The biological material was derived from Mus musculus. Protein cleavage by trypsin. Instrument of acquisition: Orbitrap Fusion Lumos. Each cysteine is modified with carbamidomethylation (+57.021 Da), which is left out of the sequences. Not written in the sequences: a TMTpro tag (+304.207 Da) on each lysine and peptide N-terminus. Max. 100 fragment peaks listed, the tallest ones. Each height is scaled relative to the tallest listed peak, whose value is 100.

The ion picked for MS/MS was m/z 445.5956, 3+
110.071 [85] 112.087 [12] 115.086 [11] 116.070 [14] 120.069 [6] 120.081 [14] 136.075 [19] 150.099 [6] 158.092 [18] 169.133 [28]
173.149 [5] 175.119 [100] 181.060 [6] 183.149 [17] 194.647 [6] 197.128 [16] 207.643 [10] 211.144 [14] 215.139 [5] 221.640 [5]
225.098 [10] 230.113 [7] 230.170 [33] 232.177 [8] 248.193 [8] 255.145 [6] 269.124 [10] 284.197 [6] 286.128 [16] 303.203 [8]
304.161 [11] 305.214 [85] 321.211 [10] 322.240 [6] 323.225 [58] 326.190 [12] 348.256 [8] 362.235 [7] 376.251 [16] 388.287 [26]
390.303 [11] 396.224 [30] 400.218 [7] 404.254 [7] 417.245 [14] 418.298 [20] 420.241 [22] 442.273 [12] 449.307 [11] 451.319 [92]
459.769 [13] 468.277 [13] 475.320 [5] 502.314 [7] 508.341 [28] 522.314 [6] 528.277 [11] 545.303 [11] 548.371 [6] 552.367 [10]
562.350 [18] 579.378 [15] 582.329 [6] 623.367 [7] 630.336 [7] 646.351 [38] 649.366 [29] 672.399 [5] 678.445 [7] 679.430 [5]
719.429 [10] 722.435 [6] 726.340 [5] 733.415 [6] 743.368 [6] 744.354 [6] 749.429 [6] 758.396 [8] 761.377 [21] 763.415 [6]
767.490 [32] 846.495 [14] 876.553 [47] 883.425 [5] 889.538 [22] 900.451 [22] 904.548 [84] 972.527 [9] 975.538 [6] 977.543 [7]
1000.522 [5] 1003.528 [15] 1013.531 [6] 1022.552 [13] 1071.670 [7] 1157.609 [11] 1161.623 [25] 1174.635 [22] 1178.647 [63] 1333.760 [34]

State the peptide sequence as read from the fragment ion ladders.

The neutral mass is 1333.765 Da for the 3+ precursor at m/z 445.5956.

y series, C-terminal residue first, counted from water plus a proton (19.018):
y1 175.119: +156.101 = R
y2 304.161: +129.042 = E
y3 417.245: +113.084 = L/I
y4 545.303: +128.058 = Q
y5 646.351: +101.048 = T
y6 761.377: +115.026 = D
Remaining mass between the last y ion and MH+: 573.40 = maybe L/I + R, after taking off the terminal +304.21; order not shown

What the steps support is {573.40}DTQLER; they leave the rest open. Leu and Ile weigh the same, so both are written L.

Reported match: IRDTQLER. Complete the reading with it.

- (+304.21)-IR: calculated 573.392, observed 573.40
The whole peptide comes to 1333.764 Da, against 1333.765 measured.

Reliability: 99%
Annotation:
imm. R-NH3: 112.087
y(1)-NH3: 158.092
y(1): 175.119
y(2): 304.161
intact tag: 305.214
a(1): 390.303
y(3)-NH3: 400.218
y(3): 417.245
b(1): 418.298
b(5)++: 459.769
y(4)-NH3: 528.277
y(4): 545.303
y(5): 646.351
b(3)-NH3: 672.399
y(6)-H2O: 743.368
y(6)-NH3: 744.354
y(6): 761.377
y(7)-NH3: 900.451